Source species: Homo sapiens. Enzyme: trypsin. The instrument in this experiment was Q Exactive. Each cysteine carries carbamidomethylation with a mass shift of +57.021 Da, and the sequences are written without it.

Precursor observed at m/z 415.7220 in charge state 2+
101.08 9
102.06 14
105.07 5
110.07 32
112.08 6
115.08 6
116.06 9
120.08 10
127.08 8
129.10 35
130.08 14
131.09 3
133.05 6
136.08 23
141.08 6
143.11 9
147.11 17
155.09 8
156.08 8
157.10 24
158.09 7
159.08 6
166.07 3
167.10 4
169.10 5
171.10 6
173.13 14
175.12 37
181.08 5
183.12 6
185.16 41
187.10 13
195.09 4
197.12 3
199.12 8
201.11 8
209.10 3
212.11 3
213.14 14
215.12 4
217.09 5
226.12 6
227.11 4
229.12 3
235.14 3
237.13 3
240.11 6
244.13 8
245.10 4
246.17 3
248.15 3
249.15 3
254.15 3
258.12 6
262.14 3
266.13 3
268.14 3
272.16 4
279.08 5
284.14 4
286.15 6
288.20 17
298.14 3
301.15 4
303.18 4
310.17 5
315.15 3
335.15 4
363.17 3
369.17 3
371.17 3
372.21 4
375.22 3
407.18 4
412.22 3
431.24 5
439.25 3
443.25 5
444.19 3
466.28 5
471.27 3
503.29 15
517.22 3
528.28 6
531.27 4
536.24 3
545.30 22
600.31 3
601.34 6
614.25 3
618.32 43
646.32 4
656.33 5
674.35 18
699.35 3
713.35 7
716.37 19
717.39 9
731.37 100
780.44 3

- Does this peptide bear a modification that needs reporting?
  No modifications to list.

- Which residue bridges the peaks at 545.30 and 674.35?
  Measured gap 129.05 versus residue mass 129.04: a match to glutamate (E).

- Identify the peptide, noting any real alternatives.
  VGEQELR
ID confidence: very high

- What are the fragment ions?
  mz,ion
175.12,y1
288.20,y2
528.28,y4-NH3
545.30,y4
674.35,y5
713.35,y6-H2O
731.37,y6

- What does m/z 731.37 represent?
  The m/z 731.37 peak is y6, meaning the last 6 residues (GEQELR), charge 1+.

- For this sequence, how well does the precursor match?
  The calculated m/z equals 415.7220; accordingly, the error equals +0.1 ppm.